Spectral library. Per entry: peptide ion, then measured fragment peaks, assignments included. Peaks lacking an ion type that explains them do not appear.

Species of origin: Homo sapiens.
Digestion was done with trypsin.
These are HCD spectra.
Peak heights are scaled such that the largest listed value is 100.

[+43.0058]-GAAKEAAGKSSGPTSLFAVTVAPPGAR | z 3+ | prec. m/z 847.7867
(120.081 9) "immonium F",
(144.077 3) "a2",
(155.082 4) "internal GP",
(171.113 5) "internal AV",
(172.072 24) "b2",
(173.129 4) "internal SL-CO",
(175.119 9) "y1",
(186.124 4) "internal GK",
(200.140 9) "internal AK",
(201.124 4) "internal SL",
(215.114 4) "a3",
(219.113 3) "internal FA",
(243.109 18) "b3",
(249.145 4) "y5^2+",
(480.258 14) "y5-NH3",
(482.237 4) "b5-H2O",
(497.284 100) "y5",
(500.244 10) "b5",
(568.321 73) "y6",
(571.281 11) "b6",
(642.321 11) "b7",
(663.328 4) "b15-H2O^2+",
(667.389 43) "y7",
(672.336 4) "b15^2+",
(719.865 7) "b16-H2O^2+",
(728.879 5) "b16^2+",
(768.438 89) "y8",
(793.398 4) "b17-H2O^2+",
(802.409 6) "b17^2+",
(827.438 8) "b9",
(828.924 4) "b18-H2O^2+",
(829.427 7) "b18-H2O^2+ iso1",
(837.927 9) "b18^2+",
(867.506 46) "y9",
(878.461 4) "b19-H2O^2+",
(887.463 7) "b19^2+",
(914.469 4) "b10",
(928.979 9) "b20-H2O^2+",
(938.544 50) "y10",
(941.516 4) "y20-H2O^2+",
(950.517 4) "y20^2+",
(978.507 4) "b21-H2O^2+",
(1021.568 4) "y22^2+",
(1058.536 4) "b12",
(1085.611 45) "y11",
(1086.079 5) "y23^2+",
(1198.703 6) "y12",
(1285.724 6) "y13"
P(correct): 0.99

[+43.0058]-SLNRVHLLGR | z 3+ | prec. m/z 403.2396
(103.050 14) "a1",
(110.072 100) "immonium H",
(112.087 5) "immonium R-NH3",
(131.045 17) "b1",
(157.110 3) "y1-H2O",
(158.092 16) "y1-NH3",
(175.119 59) "y1",
(215.113 11) "y2-NH3",
(226.119 3) "b2-H2O",
(232.141 20) "y2",
(298.187 9) "y5^2+",
(328.199 3) "y3-NH3",
(345.225 69) "y3",
(359.891 4) "y9^3+",
(375.703 6) "b6^2+",
(397.564 13) "precursor-NH3^3+",
(417.259 3) "y7-NH3^2+",
(425.773 4) "y7^2+",
(432.251 3) "b7^2+",
(458.309 73) "y4",
(474.281 14) "y8-NH3^2+",
(482.795 74) "y8^2+",
(497.247 3) "b4-NH3",
(514.273 26) "b4",
(530.826 4) "y9-NH3^2+",
(539.335 37) "y9^2+",
(585.349 10) "a5",
(595.369 15) "y5",
(596.311 9) "b5-NH3",
(613.342 25) "b5",
(750.397 5) "b6",
(833.507 3) "y7-NH3"
P(correct): 0.99

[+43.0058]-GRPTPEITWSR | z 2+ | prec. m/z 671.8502
(101.035 3) "b1",
(112.087 17) "immonium R-NH3",
(157.108 2) "y1-H2O",
(158.092 9) "y1-NH3",
(159.092 33) "immonium W",
(171.113 14) "internal PT-CO",
(175.119 40) "y1",
(181.097 2) "internal PT-H2O",
(199.107 18) "internal PT",
(227.102 7) "internal PE",
(229.141 18) "a2",
(240.109 7) "b2-NH3",
(245.124 14) "y2-NH3",
(257.135 100) "b2",
(260.139 4) "internal TW-CO",
(262.151 7) "y2",
(288.134 5) "internal TW",
(337.162 4) "b3-NH3",
(340.186 4) "internal PEI",
(425.203 4) "internal PTPE",
(427.240 2) "a4",
(431.203 8) "y3-NH3",
(438.208 2) "b4-NH3",
(439.229 2) "b8-H2O^2+",
(441.234 2) "internal TPEI",
(444.732 26) "y7^2+",
(448.232 8) "y3",
(455.236 7) "b4",
(495.255 3) "y8^2+",
(532.246 3) "y4-NH3",
(538.287 2) "internal PTPEI",
(543.782 6) "y9^2+",
(549.278 11) "y4",
(613.319 10) "y10-NH3^2+",
(621.833 3) "y10^2+",
(653.336 5) "a6",
(662.362 23) "y5",
(662.841 19) "precursor-H2O^2+",
(663.333 60) "precursor-NH3^2+",
(681.331 30) "b6",
(766.420 3) "a7",
(791.404 6) "y6",
(794.415 15) "b7",
(867.468 6) "a8",
(870.446 2) "y7-H2O",
(871.432 3) "y7-NH3",
(877.453 8) "b8-H2O",
(888.458 63) "y7",
(895.464 22) "b8",
(989.505 8) "y8",
(1053.547 7) "a9",
(1068.546 8) "y9-H2O",
(1081.543 6) "b9",
(1086.556 100) "y9",
(1140.578 8) "a10",
(1168.572 7) "b10"
P(correct): 0.99

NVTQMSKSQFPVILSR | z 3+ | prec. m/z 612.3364
(120.082 16) "immonium F",
(158.093 2) "y1-NH3",
(169.134 15) "internal PV-CO",
(175.120 11) "y1",
(185.166 2) "internal VI-CO",
(186.125 84) "a2",
(197.093 6) "b2-NH3",
(197.130 14) "internal PV",
(198.126 2) "internal SK-H2O",
(201.125 3) "internal VT",
(212.104 4) "internal TQ-H2O",
(213.161 2) "internal VI",
(214.120 21) "b2",
(216.101 5) "internal SQ",
(216.136 10) "internal SK",
(230.115 25) "internal TQ",
(245.126 5) "y2-NH3",
(262.152 8) "y2",
(297.158 5) "b3-H2O",
(298.142 2) "b3-NH3",
(310.214 9) "internal PVI",
(314.210 2) "internal ILS",
(315.168 4) "b3",
(329.168 2) "internal MSK-H2O",
(342.725 10) "y6^2+",
(344.198 2) "internal FPV",
(347.177 4) "internal MSK",
(358.210 3) "y3-NH3",
(361.156 5) "internal TQM",
(363.168 3) "internal SQF",
(375.237 17) "y3",
(423.300 3) "internal PVIL",
(448.191 3) "internal TQMS",
(471.298 2) "y4-NH3",
(488.322 36) "y4",
(491.265 2) "internal KSQF",
(574.268 2) "b5",
(576.286 2) "b10^2+",
(587.391 19) "y5",
(587.858 4) "y10^2+",
(631.369 4) "y11^2+",
(666.431 3) "y6-H2O",
(667.422 4) "y6-NH3",
(684.444 100) "y6",
(696.891 5) "y12^2+",
(751.915 2) "y13-H2O^2+",
(811.446 8) "y14^2+",
(811.945 8) "y14^2+ iso1",
(831.513 27) "y7",
(876.431 2) "b8",
(942.550 4) "y8-NH3",
(959.573 13) "y8",
(1004.493 3) "b9",
(1028.597 4) "y9-H2O",
(1046.605 41) "y9",
(1174.700 6) "y10",
(1261.737 10) "y11",
(1392.772 5) "y12"
P(correct): 0.99

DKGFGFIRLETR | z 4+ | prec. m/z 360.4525
(112.088 1) "immonium R-NH3",
(120.082 71) "immonium F",
(158.093 3) "y1-NH3",
(175.120 8) "y1",
(177.103 12) "internal GF-CO",
(205.098 2) "internal GF",
(226.119 3) "b2-H2O",
(233.166 8) "internal FI-CO",
(259.140 2) "y2-NH3",
(261.161 12) "internal FI",
(270.194 3) "internal IR",
(276.168 28) "y2",
(283.142 4) "b3-H2O",
(301.152 4) "b3",
(312.190 1) "y7^3+",
(329.190 3) "y5-NH3^2+",
(337.703 19) "y5^2+",
(385.239 3) "y6-H2O^2+",
(385.734 3) "y6-NH3^2+",
(390.216 3) "internal KGFG",
(394.245 100) "y6^2+",
(399.237 2) "internal RLE",
(405.211 4) "y3",
(420.225 3) "a4",
(441.924 1) "y11^3+",
(448.221 3) "b4",
(467.780 35) "y7^2+",
(477.248 1) "a5",
(487.234 3) "b5-H2O",
(496.290 30) "y8^2+",
(505.242 7) "b5",
(512.321 10) "internal IRLE",
(518.296 9) "y4",
(657.372 7) "y5-NH3",
(770.458 4) "y6-NH3"
P(correct): 0.99